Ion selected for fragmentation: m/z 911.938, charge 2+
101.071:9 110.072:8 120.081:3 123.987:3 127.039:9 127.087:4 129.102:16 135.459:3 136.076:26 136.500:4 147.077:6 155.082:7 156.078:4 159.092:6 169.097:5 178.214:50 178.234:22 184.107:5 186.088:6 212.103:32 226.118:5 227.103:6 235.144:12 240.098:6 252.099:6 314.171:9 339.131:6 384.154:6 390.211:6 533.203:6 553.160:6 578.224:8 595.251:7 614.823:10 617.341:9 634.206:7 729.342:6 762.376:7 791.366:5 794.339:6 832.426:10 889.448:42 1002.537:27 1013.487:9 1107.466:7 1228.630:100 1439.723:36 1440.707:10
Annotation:
imm Q 101.07
internal GP-CO 127.09
y1 147.08
internal GP 155.08
internal PN-CO 184.11
internal PN 212.10
internal PE 227.10
b3-H2O 252.10
b4 384.15
y3 390.21
b6-NH3 578.22
b6 595.25
y12++ 614.82
y6 617.34
y8 832.43
y9 889.45
y10 1002.54
y12 1228.63
y14 1439.72
Ranking:
- DGPNPNPEIGNTGGLSRQ [90%]
Modified residues: none | Chemical formula: C74H119N25O29 | Monoisotopic mass: 1821.8606 Da | Share of listed intensity explained: 55% | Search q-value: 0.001 | Measured neutral mass: 1821.861 Da | Order not fixed by the main ion series: D1-N4, P5-N6, P7-E8, N11-T12, G13-L15, S16-R17

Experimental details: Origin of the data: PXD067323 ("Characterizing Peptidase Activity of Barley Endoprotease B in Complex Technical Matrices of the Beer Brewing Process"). The study covers Hordeum vulgare subsp. vulgare and Komagataella phaffii. The peptides were measured without protease digestion. Run on Orbitrap Fusion Lumos, fragmented with HCD.